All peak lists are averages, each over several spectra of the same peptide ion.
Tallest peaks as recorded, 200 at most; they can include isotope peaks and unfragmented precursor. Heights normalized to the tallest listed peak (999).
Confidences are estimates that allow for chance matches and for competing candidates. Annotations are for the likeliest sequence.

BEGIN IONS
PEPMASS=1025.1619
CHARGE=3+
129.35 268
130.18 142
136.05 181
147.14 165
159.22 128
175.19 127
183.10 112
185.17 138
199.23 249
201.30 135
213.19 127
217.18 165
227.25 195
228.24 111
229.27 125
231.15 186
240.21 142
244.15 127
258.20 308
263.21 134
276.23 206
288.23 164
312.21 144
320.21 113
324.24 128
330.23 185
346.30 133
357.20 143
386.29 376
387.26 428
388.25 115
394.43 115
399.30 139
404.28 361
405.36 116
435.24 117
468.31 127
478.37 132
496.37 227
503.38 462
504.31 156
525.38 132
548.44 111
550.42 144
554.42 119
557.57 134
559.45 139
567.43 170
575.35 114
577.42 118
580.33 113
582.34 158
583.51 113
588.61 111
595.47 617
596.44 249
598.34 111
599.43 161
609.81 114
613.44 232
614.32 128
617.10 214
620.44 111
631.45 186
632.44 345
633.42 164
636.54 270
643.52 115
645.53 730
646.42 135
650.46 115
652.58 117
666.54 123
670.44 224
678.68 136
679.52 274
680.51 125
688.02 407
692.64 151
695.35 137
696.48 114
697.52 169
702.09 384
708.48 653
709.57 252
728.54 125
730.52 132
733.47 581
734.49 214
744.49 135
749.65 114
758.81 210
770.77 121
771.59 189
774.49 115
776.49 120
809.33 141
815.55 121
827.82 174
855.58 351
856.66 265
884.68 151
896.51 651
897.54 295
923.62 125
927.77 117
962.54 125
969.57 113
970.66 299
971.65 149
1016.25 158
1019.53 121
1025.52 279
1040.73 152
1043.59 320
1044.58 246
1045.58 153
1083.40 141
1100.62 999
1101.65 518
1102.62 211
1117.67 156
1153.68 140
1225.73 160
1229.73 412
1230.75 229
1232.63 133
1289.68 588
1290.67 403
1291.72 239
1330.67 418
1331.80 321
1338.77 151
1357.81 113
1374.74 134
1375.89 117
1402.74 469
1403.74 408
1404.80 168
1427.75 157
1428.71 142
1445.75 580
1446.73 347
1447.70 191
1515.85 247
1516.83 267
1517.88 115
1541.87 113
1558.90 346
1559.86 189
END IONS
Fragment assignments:
y1 +K	147.14
y2 +E	276.23
y3 +Q	404.28
y4 +V	503.38
y5 +E	632.44
y6 +T	733.47
y7 +Y	896.51
y8 +F	1043.59
y9 +G	1100.62
y10 +E	1229.73
y11 +T	1330.67
y12 +D	1445.75
y13 +L	1558.90
b2 +AS	159.22
b5 +ISH	496.37
b6 +V	595.47
b7 +I	708.48
b8 +F	855.58
b10 +DM(ox)	1117.67
b10++	559.45
b11 +D	1232.63
b11++	617.10
b12++ +G	645.53
b13 +L	1402.74
b13++	702.09
b14 +L	1515.85
b19++	1016.25
y2-H2O	258.20
y3-H2O	386.29
y3-NH3	387.26
y12-H2O	1427.75
b5-H2O	478.37
b6-H2O	577.42
a6	567.43
b12 or y22++	1289.68
y3-NH3 M+1	388.25
y3 M+1	405.36
y4 M+1	504.31
b6 M+1	596.44
y5 M+1	633.42
b7 M+1	709.57
y6 M+1	734.49
y7 M+1	897.54
y8 M+1	1044.58
y9 M+1	1101.65
y10 M+1	1230.75
y11 M+1	1331.80
b13 M+1	1403.74
y12 M+1	1446.73
b14 M+1	1516.83
y13 M+1	1559.86
Rank 1: ASISHVIFDM(ox)DGLLLDTEGFYTEVQEK (secure, 99%)
Molecular formula: C137H209N31O47S
Monoisotopic mass: 3072.4638 Da
Explained intensity: 52%
Cleavages seen: 22 of 26

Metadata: The origin of the sample is Zea mays. Fragmentation was carried out by HCD. The fragment scans are low resolution (about ±0.5 m/z).